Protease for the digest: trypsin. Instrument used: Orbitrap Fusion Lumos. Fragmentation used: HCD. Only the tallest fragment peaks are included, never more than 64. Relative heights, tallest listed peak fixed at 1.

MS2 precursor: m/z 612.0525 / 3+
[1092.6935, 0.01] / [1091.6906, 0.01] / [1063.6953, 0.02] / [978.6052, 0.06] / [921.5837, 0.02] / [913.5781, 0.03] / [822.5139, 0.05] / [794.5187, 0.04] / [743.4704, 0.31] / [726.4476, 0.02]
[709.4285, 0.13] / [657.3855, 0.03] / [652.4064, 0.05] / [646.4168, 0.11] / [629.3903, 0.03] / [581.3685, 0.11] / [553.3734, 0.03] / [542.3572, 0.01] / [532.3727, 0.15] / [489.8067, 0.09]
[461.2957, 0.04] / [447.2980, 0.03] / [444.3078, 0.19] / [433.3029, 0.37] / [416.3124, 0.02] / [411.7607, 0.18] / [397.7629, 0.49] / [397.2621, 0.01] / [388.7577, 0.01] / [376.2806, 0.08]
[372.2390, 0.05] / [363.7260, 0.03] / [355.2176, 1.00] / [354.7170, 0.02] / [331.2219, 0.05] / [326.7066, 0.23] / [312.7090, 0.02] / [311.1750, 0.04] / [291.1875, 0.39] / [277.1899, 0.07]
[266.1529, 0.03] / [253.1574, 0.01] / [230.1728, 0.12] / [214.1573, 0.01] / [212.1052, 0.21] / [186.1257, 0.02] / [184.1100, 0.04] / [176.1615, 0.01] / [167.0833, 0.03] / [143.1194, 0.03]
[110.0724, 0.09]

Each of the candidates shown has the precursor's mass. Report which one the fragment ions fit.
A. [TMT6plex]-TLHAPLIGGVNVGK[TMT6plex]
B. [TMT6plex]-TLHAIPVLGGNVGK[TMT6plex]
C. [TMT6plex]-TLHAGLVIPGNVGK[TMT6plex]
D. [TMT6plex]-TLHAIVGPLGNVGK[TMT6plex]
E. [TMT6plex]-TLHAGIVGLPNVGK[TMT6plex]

It's E: [TMT6plex]-TLHAGIVGLPNVGK[TMT6plex]. Series b and y, matched ions: 10 for A, 10 for B, 17 for C, 13 for D and 22 for E.

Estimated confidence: high
Fragment assignments:
- y1, 376.28
- y2, 433.30
- y3, 532.37
- y4, 646.42
- y5, 743.47
- y5++, 372.24
- y7, 913.58
- b1, 331.22
- b2, 444.31
- b3, 581.37
- b3++, 291.19
- b4, 652.41
- b4++, 326.71
- b5, 709.43
- b5++, 355.22
- b6, 822.51
- b6++, 411.76
- b7, 921.58
- b7++, 461.30
- b8, 978.61
- b8++, 489.81
- b9, 1091.69
- y4-NH3, 629.39
- y5-NH3, 726.45
- y5-NH3++, 363.73
- a2, 416.31
- a3, 553.37
- a6, 794.52
- a9, 1063.70
- int. PN-CO, 184.11
- int. PN, 212.11
- int. PNV, 311.18
- Imm-H, 110.07
- intact tag, 230.17
- b9 iso1, 1092.69